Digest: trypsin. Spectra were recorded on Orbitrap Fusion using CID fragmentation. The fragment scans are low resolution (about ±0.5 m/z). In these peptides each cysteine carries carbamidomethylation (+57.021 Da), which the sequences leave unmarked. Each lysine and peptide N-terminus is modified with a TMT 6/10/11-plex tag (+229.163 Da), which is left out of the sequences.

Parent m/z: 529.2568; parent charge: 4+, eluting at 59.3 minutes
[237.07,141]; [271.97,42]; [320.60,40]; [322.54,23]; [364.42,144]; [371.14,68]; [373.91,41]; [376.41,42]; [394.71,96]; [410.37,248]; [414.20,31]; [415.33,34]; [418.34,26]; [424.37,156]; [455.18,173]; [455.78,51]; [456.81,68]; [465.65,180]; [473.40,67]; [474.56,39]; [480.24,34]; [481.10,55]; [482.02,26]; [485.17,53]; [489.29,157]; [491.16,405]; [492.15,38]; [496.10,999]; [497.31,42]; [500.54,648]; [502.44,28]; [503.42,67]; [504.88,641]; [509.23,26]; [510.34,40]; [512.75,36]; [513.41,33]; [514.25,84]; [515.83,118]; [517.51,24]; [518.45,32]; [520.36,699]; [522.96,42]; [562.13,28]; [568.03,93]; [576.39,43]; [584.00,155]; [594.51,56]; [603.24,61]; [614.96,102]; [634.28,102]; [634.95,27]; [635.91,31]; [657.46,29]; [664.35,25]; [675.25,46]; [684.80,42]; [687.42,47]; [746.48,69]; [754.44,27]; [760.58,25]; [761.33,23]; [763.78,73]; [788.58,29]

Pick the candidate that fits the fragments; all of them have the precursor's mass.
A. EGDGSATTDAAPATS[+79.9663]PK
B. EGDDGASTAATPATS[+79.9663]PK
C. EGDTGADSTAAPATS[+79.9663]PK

Final answer: A, EGDGSATTDAAPATS[+79.9663]PK.

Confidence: probable
Fragment assignments:
ion	m/z
y2²⁺	237.07
y1	376.41
b7²⁺	424.37
y6²⁺ or y2-H2O	455.18
b8-H2O²⁺	465.65
y2	473.40
y7²⁺	491.16
p-H3PO4⁴⁺	504.88
b10²⁺	568.03
y9²⁺	584.00
y10²⁺	634.28
b5	675.25
b6	746.48